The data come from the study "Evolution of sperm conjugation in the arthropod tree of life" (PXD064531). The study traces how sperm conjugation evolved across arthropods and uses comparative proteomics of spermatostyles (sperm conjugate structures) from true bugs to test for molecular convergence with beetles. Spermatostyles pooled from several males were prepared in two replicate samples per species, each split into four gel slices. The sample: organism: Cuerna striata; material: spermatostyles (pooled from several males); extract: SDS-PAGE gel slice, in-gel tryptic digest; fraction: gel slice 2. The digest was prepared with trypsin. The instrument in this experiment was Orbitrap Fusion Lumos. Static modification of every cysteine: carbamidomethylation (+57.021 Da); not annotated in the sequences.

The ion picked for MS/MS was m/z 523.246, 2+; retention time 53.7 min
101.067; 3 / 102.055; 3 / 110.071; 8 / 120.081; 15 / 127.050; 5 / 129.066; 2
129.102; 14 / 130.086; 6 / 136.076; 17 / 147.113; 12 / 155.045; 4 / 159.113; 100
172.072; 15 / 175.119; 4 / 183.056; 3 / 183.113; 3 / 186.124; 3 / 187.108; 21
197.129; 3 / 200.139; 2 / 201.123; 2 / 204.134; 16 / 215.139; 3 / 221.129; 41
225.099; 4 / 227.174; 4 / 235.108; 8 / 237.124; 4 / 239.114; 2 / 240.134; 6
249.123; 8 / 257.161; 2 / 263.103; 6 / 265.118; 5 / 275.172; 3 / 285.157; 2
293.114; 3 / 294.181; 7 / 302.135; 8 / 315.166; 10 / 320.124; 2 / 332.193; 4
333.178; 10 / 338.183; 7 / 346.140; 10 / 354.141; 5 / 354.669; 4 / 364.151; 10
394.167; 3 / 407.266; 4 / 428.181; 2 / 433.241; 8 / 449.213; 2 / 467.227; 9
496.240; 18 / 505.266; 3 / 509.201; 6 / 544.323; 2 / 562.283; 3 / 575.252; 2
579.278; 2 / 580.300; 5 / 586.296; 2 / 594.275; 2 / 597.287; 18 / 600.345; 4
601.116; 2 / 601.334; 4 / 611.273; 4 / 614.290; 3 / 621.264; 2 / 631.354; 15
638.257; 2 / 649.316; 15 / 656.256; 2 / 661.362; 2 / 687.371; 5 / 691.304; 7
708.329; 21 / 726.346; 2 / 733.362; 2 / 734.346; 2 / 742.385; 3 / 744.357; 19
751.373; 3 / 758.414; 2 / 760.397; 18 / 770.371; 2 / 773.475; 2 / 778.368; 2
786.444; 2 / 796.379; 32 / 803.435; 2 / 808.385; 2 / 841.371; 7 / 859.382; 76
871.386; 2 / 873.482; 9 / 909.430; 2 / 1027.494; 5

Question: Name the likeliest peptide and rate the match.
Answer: SVDFTYEGK
Assignment confidence: high
Other candidates: none

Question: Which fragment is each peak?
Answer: 102.06 immonium E, 120.08 immonium F, 129.10 y1-H2O, 130.09 y1-NH3, 136.08 immonium Y, 147.11 y1, 159.11 a2, 186.12 y2-H2O, 187.11 b2, 204.13 y2, 221.13 int(FT-CO), 235.11 int(DF-CO), 237.12 int(TY-CO), 249.12 int(FT), 263.10 int(DF), 265.12 int(TY), 293.11 int(YE), 302.14 b3, 315.17 y3-H2O, 333.18 y3, 346.14 int(DFT-H2O), 364.15 int(DFT), 496.24 y4, 579.28 y5-H2O, 597.29 y5, 726.35 y6-H2O, 744.36 y6, 841.37 y7-H2O, 859.38 y7

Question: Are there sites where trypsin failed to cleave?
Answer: No, none.

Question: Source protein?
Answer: aconitate hydratase (g.43135, A0A1B6FJ31, Cuerna arida), residues 176 to 184.

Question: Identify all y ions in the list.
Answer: y1, y2, y3, y4, y5, y6 and y7.

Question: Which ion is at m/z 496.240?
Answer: m/z 496.240 corresponds to y4, i.e. the last 4 residues (YEGK), charge 1+.